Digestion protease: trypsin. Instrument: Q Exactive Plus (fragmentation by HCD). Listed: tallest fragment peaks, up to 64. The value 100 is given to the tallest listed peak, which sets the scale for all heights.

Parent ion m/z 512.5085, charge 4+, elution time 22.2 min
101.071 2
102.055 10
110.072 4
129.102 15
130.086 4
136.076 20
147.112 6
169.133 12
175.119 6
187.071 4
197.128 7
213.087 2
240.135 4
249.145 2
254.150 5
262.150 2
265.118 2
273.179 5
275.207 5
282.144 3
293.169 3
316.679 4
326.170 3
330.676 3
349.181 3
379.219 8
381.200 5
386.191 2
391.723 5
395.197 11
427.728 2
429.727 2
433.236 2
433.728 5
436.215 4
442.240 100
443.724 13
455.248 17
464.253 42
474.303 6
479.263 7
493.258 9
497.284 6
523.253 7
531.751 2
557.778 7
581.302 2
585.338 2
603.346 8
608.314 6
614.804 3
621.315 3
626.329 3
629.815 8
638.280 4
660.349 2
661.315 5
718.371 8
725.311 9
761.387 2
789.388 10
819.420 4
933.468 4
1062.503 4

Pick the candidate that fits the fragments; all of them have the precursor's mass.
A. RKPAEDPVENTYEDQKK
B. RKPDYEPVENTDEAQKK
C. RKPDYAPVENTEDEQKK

B: RKPDYEPVENTDEAQKK. Per candidate, the matched b and y ions number 3 for A, 20 for B and 7 for C.

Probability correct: 99%
Assigned peaks: {"147.11": "y1", "275.21": "y2", "474.30": "y4", "603.35": "y5", "718.37": "y6", "819.42": "y7", "933.47": "y8", "1062.50": "y9", "531.75": "y9++", "629.82": "y11++", "497.28": "b4", "249.15": "b4++", "660.35": "b5", "330.68": "b5++", "789.39": "b6", "395.20": "b6++", "443.72": "b7++", "493.26": "b8++", "557.78": "b9++", "614.80": "b10++", "129.10": "y1-H2O", "130.09": "y1-NH3", "585.34": "y5-H2O", "293.17": "y5-H2O++", "386.19": "b6-H2O++", "326.17": "internal EPV", "101.07": "imm. Q", "102.06": "imm. E", "136.08": "imm. Y"}